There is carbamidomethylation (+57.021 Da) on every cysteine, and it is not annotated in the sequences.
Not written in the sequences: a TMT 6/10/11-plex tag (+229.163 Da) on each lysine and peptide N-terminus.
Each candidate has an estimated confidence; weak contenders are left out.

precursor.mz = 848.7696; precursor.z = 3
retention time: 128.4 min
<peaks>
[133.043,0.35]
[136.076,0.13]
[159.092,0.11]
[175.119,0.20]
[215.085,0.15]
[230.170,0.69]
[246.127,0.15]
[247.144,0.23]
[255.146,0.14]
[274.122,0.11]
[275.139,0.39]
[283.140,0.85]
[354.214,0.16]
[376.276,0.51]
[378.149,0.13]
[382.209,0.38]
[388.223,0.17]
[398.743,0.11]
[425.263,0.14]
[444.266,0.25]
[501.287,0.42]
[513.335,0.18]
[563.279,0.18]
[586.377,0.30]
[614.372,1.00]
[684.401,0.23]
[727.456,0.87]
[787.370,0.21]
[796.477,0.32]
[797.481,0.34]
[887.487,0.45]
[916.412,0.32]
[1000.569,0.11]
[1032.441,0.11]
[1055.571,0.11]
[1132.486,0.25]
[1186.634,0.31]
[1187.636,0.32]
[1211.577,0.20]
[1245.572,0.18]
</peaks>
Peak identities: y1 at 175.119; y5 at 563.279; y7 at 787.370; y8 at 916.412; y10 at 1132.486; y11 at 1245.572; b2 at 444.266; b3 at 501.287; b4 at 614.372; b5 at 727.456; b6 at 887.487; b7 at 1000.569; b9 at 1186.634; a4 at 586.377; int LC-CO at 246.127; int LC at 274.122; imm C(cam) at 133.043; intact tag at 230.170; b9 iso1 at 1187.636
Assignment: VDGILCLADILTDESHSEATR, secure
PTMs: only the fixed ones; Monoisotopic mass: 2543.2740 Da; Precursor mass error: +5.1 ppm; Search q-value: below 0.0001; Residues the ladder does not order: V1-D2, A8-D9, T12-D13, S15-H16, S17-T20

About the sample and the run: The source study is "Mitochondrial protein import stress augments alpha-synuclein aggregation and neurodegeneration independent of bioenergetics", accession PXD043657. Taxon: Mus musculus. The sample: material: spinal cord, Triton X-100 insoluble fraction; extract: 0.5% Triton X-100 insoluble fraction. The peptides come from proteins digested with trypsin. Instrument = Orbitrap Fusion Lumos.